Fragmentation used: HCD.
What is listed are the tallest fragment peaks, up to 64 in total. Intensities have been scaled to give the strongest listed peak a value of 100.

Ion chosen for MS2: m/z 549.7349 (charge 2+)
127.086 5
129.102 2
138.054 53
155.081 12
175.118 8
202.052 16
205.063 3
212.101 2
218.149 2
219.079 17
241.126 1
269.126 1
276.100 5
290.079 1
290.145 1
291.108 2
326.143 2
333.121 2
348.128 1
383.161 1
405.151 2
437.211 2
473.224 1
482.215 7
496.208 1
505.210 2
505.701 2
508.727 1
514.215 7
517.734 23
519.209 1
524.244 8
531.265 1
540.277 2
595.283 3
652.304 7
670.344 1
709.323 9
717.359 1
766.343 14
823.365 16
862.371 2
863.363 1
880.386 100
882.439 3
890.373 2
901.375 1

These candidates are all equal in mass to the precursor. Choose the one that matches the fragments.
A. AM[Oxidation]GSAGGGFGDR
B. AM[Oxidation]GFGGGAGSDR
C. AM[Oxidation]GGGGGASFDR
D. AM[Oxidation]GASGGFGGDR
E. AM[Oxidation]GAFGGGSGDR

(C)
How many b and y ions does each candidate match? 7 for A, 7 for B, 14 for C, 7 for D and 7 for E.

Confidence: 0.99
Fragment ions:
mz,ion
155.081,b2-CH4SO
175.118,y1
205.063,M[Oxidation]G internal
212.101,b3-CH4SO
219.079,b2
276.100,b3
290.145,y2
326.143,b5-CH4SO
333.121,b4
437.211,y3
482.215,y11-CH4SO(2+)
505.210,y11-H2O(2+)
505.701,y11-NH3(2+)
514.215,y11(2+)
517.734,prec-CH4SO(2+)
524.244,y4
595.283,y5
652.304,y6
709.323,y7
766.343,y8
823.365,y9
862.371,y10-H2O
863.363,y10-NH3
880.386,y10